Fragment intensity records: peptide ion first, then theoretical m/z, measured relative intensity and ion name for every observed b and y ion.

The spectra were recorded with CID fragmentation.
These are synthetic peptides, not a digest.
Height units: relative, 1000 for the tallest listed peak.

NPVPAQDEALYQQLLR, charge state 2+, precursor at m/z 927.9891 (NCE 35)
311.171, 120 "b3"
401.287, 20 "y3"
529.346, 40 "y4"
607.320, 10 "b6"
657.404, 90 "y5"
688.862, 10 "y11(2+)"
722.347, 30 "b7"
772.907, 590 "y13(2+)"
820.468, 130 "y6"
822.441, 470 "y14(2+)"
851.389, 20 "b8"
870.968, 150 "y15(2+)"
933.552, 50 "y7"
1004.589, 70 "y8"
1035.510, 40 "b10"
1133.631, 60 "y9"
1198.574, 30 "b11"
1248.658, 80 "y10"
1326.632, 10 "b12"
1376.717, 40 "y11"
1447.754, 20 "y12"
1454.691, 10 "b13"
1544.807, 1000 "y13"
1567.775, 10 "b14"
1643.875, 10 "y14"
1680.859, 20 "b15"

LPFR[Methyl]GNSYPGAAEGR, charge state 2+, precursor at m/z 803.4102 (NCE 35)
232.140, 150 "y2"
358.213, 50 "b3"
361.183, 40 "y3"
393.716, 40 "b7(2+)"
432.220, 80 "y4"
454.217, 20 "y9(2+)"
475.248, 20 "b8(2+)"
503.257, 120 "y5"
511.239, 50 "y10(2+)"
523.775, 40 "b9(2+)"
528.329, 130 "b4"
552.285, 60 "b10(2+)"
560.279, 110 "y6"
585.351, 80 "b5"
587.804, 70 "b11(2+)"
623.322, 200 "b12(2+)"
624.808, 170 "y12(2+)"
657.331, 720 "y7"
687.844, 40 "b13(2+)"
698.342, 230 "y13(2+)"
699.394, 100 "b6"
716.354, 70 "b14(2+)"
746.868, 140 "y14(2+)"
786.426, 650 "b7"
820.395, 140 "y8"
907.427, 170 "y9"
949.489, 690 "b8"
1021.470, 130 "y10"
1046.542, 40 "b9"
1078.491, 1000 "y11"
1103.563, 100 "b10"
1174.600, 180 "b11"
1245.637, 180 "b12"
1374.680, 960 "b13"
1431.702, 190 "b14"

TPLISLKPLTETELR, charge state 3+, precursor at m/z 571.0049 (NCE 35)
199.108, 60 "b2"
288.203, 20 "y2"
312.192, 160 "b3"
324.172, 20 "y5(2+)"
417.246, 20 "y3"
425.276, 120 "b4"
479.764, 100 "y8(2+)"
482.315, 40 "b9(2+)"
512.308, 30 "b5"
518.293, 90 "y4"
532.839, 20 "b10(2+)"
543.811, 130 "y9(2+)"
597.361, 20 "b11(2+)"
600.353, 90 "y10(2+)"
625.392, 30 "b6"
643.869, 1000 "y11(2+)"
647.336, 60 "y5"
647.884, 30 "b12(2+)"
700.411, 580 "y12(2+)"
712.406, 20 "b13(2+)"
748.384, 130 "y6"
753.487, 30 "b7"
756.953, 490 "y13(2+)"
805.480, 40 "y14(2+)"
861.468, 20 "y7"
958.520, 200 "y8"

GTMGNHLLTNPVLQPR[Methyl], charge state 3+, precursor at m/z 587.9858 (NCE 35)
189.135, 50 "y1"
264.169, 20 "y4(2+)"
286.187, 220 "y2"
299.624, 10 "b6(2+)"
313.703, 20 "y5(2+)"
347.138, 10 "b4"
356.166, 20 "b7(2+)"
362.229, 970 "y6(2+)"
412.708, 40 "b8(2+)"
414.246, 310 "y3"
419.251, 180 "y7(2+)"
461.181, 50 "b5"
463.232, 30 "b9(2+)"
469.775, 310 "y8(2+)"
520.253, 190 "b10(2+)"
526.317, 120 "y9(2+)"
527.330, 1000 "y4"
568.779, 210 "b11(2+)"
598.240, 20 "b6"
618.314, 610 "b12(2+)"
626.398, 200 "y5"
651.388, 40 "y11(2+)"
674.856, 170 "b13(2+)"
708.410, 30 "y12(2+)"
711.324, 50 "b7"
723.451, 680 "y6"
736.920, 30 "y13(2+)"
738.885, 170 "b14(2+)"
787.411, 60 "b15(2+)"
802.440, 110 "y14(2+)"
824.408, 240 "b8"
837.494, 40 "y7"
925.456, 90 "b9"
938.542, 20 "y8"
1039.499, 290 "b10"

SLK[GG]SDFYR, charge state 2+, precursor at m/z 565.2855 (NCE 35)
175.119, 20 "y1"
201.123, 20 "b2"
338.182, 40 "y2"
443.261, 390 "b3"
465.227, 1000 "y6(2+)"
485.251, 80 "y3"
521.769, 50 "y7(2+)"
530.293, 40 "b4"
600.278, 80 "y4"
645.320, 40 "b5"
687.310, 550 "y5"
792.389, 20 "b6"
929.448, 160 "y6"
955.452, 20 "b7"

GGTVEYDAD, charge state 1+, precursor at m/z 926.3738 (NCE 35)
315.166, 20 "b4"
444.209, 60 "b5"
483.172, 80 "y4"
607.272, 220 "b6"
612.215, 160 "y5"
711.283, 60 "y6"
722.299, 370 "b7"
793.336, 1000 "b8"
812.331, 40 "y7"

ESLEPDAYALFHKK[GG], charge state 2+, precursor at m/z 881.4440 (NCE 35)
261.156, 30 "y1"
330.166, 20 "b3"
389.251, 170 "y2"
459.209, 90 "b4"
526.310, 230 "y3"
546.303, 100 "y8(2+)"
603.817, 20 "y9(2+)"
652.343, 1000 "y10(2+)"
671.288, 30 "b6"
673.378, 310 "y4"
716.865, 160 "y11(2+)"
742.325, 50 "b7"
751.370, 20 "b13(2+)"
773.407, 130 "y12(2+)"
786.462, 200 "y5"
816.923, 220 "y13(2+)"
857.499, 260 "y6"
905.389, 30 "b8"
976.426, 50 "b9"
1020.562, 250 "y7"
1089.510, 50 "b10"
1091.600, 280 "y8"
1206.627, 50 "y9"
1236.578, 30 "b11"
1303.679, 960 "y10"
1373.637, 90 "b12"
1432.722, 20 "y11"
1501.732, 80 "b13"

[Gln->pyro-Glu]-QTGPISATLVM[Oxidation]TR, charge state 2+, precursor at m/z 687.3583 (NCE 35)
270.108, 30 "b3"
276.167, 180 "y2"
367.161, 40 "b4"
423.202, 1000 "y3"
447.739, 10 "y8(2+)"
480.245, 490 "b5"
504.281, 80 "y9(2+)"
522.270, 890 "y4"
552.808, 290 "y10(2+)"
567.277, 220 "b6"
581.318, 120 "y11(2+)"
631.842, 50 "y12(2+)"
635.354, 340 "y5"
638.314, 80 "b7"
736.402, 470 "y6"
739.362, 250 "b8"
807.439, 430 "y7"
852.446, 280 "b9"
894.471, 780 "y8"
951.515, 840 "b10"
1098.550, 170 "b11"
1104.608, 10 "y10"
1199.598, 70 "b12"

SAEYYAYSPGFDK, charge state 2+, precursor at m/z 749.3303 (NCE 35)
262.140, 30 "y2"
288.119, 70 "b3"
409.208, 30 "y3"
451.182, 130 "b4"
466.230, 20 "y4"
524.243, 10 "y9(2+)"
563.282, 740 "y5"
605.774, 30 "y10(2+)"
614.246, 240 "b5"
650.314, 1000 "y6"
670.296, 100 "y11(2+)"
685.283, 380 "b6"
705.814, 10 "y12(2+)"
813.378, 790 "y7"
848.346, 530 "b7"
884.415, 780 "y8"
935.378, 410 "b8"
1047.478, 650 "y9"
1089.452, 30 "b10"
1210.542, 240 "y10"
1236.521, 90 "b11"
1339.584, 40 "y11"
1351.548, 30 "b12"

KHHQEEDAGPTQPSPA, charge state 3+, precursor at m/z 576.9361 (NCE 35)
187.108, 110 "y2"
371.193, 70 "y4"
488.218, 20 "b8(2+)"
516.728, 20 "b9(2+)"
565.255, 30 "b10(2+)"
615.779, 20 "b11(2+)"
679.808, 390 "b12(2+)"
771.850, 1000 "b14(2+)"